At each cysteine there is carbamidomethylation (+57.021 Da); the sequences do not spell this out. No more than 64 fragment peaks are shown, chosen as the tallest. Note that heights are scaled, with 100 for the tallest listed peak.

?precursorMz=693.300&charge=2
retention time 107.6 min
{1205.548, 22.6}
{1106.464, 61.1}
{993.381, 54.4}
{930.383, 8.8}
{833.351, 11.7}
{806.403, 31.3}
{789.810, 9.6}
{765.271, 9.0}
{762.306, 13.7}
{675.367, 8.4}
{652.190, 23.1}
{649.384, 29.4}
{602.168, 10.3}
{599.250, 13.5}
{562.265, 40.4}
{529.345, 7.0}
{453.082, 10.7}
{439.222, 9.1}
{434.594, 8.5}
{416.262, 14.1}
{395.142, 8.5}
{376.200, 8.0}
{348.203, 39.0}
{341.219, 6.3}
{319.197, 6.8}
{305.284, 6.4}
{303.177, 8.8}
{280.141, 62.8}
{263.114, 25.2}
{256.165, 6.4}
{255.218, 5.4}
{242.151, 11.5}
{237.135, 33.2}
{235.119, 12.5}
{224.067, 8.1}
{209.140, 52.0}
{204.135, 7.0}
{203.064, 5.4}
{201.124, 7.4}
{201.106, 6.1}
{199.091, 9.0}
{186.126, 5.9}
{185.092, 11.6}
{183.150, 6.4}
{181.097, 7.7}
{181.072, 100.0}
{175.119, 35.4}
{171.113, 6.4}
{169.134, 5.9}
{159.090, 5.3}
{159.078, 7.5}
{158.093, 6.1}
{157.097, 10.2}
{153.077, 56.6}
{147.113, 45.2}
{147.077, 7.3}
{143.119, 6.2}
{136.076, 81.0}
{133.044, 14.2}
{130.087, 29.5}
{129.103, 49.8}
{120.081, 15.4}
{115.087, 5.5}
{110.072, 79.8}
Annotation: {"b1": 181.07, "imm(Y)": 136.08, "imm(H)": 110.07, "b2": 280.14, "y8": 1106.46, "a1": 153.08, "y7": 993.38, "y1-18": 129.10, "y1": 147.11, "y1-17": 130.09, "imm(C(cam))": 133.04, "y5": 762.31, "y4": 599.25, "y6": 833.35, "y3": 439.22, "CAY internal": 395.14}
Interpretation: (carb)-HVLCAYCYEK (strong)
Formula: C60H88N16O18S2
Calculated monoisotopic mass: 1384.5904 Da
Bonds covered: 8 of 9
Organism: Homo sapiens
Precursor neutral mass: 1384.585 Da
Order taken from the database: Y8-E9

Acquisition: Species: Homo sapiens. Conditions of this sample: strain: HEK293T; material: cells; method: Q Exactive, data-dependent MS/MS. Digested with trypsin. Fragmentation | HCD.